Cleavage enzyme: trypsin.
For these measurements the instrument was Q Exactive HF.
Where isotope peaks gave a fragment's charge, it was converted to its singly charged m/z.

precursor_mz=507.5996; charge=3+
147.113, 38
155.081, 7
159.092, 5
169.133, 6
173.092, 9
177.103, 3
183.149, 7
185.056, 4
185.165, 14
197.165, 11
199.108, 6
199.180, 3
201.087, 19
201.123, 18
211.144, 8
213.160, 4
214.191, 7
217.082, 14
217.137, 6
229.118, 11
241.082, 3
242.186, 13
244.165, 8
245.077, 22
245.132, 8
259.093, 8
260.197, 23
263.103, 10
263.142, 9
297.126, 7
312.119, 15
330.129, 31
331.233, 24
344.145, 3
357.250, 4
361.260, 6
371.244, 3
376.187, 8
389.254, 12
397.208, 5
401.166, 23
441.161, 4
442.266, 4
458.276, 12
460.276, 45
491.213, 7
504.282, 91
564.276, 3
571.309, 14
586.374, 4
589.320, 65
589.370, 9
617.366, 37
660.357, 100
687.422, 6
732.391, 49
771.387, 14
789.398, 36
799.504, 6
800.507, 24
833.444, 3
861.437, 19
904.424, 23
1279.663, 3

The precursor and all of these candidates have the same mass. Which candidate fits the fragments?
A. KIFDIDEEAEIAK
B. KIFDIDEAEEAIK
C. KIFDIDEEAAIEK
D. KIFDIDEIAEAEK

B, which is KIFDIDEAEEAIK. The number of matched b and y ions is 12 for A, 14 for B, 11 for C and 10 for D.

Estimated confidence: firm, 99%
Ion assignments: 147.113 = y1 | 173.092 = EA-CO internal | 201.087 = EA internal | 201.123 = DI-CO internal | 214.191 = a2 | 217.082 = DE-CO internal | 229.118 = DI internal | 241.082 = EE-H2O internal | 242.186 = b2 | 245.077 = DE internal | 259.093 = EE internal | 260.197 = y2 | 263.103 = FD internal | 312.119 = EAE-H2O internal | 330.129 = EAE internal | 331.233 = y3 | 344.145 = DID internal | 361.260 = a3 | 371.244 = b3-H2O | 376.187 = IFD internal | 389.254 = b3 | 401.166 = AEEA internal | 442.266 = y4-H2O | 460.276 = y4 | 491.213 = FDID internal | 504.282 = b4 | 571.309 = y5-H2O | 589.320 = y5 | 589.370 = a5 | 617.366 = b5 | 660.357 = y6 | 732.391 = b6 | 771.387 = y7-H2O | 789.398 = y7 | 833.444 = a7 | 861.437 = b7 | 904.424 = y8